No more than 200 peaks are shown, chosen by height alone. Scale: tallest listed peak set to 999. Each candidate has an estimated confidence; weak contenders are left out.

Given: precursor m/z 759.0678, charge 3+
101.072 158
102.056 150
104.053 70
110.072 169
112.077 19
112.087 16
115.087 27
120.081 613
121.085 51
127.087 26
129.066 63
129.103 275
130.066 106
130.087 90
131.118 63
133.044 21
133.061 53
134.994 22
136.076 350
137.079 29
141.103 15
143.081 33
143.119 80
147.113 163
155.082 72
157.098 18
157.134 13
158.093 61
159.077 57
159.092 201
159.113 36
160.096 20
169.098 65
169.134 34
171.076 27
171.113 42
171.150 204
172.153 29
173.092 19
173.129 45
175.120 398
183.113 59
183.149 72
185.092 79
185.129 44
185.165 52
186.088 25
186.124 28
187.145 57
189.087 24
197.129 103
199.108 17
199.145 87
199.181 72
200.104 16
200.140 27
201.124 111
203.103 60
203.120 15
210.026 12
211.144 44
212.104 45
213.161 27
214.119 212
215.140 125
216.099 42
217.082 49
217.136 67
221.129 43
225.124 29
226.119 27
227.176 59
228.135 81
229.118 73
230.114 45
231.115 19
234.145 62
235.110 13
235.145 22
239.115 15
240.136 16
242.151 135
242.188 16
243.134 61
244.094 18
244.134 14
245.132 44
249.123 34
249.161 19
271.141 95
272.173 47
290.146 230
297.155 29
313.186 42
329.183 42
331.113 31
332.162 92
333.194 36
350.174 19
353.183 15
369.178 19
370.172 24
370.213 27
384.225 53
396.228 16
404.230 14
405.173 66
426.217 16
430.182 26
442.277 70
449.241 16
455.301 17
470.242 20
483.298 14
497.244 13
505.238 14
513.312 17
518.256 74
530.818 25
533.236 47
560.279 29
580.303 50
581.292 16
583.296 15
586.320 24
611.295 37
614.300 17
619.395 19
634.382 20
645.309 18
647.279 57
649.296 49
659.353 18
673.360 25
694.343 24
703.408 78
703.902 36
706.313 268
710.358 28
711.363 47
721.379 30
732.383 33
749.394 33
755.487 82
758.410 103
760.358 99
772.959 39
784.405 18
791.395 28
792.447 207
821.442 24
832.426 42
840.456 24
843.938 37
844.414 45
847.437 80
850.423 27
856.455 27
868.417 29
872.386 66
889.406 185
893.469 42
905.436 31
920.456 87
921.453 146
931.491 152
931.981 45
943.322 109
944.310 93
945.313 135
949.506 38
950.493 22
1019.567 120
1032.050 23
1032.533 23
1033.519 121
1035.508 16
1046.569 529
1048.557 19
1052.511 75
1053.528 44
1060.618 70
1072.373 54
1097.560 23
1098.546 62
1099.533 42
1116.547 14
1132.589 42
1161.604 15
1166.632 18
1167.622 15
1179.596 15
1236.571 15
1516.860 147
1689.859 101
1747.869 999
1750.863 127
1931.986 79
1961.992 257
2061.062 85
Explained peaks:
mz,ion
175.120,y1+
619.395,y5+
821.442,y7+
949.506,y9+
1046.569,y10+
2061.062,y19+
215.140,b2+
611.295,b5+
710.358,b6+
868.417,b8+
1116.547,b10+
158.093,y1-NH3+
455.301,y4-NH3+
931.491,y9-H2O+
197.129,b2-H2O+
850.423,b8-H2O+
1098.546,b10-H2O+
187.145,a2+
216.099,internal GAS
226.119,internal PGA
332.162,internal TFT-H2O
350.174,internal TFT
110.072,imm. H
112.087,imm. R-NH3
120.081,imm. F
133.044,imm. C(cam)
121.085,imm. F 13C
Top candidate: ITHC(cam)VVGTFTLPGASDFVVVR (60%)

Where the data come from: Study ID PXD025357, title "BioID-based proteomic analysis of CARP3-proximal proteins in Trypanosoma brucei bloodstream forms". Species sampled: Trypanosoma brucei. Experimental condition: material: cells; time: bloodstream form. Enzyme used for proteolysis: trypsin. MS used: Q Exactive. Processing: isotope clusters collapsed and converted to charge 1; other peaks left as measured.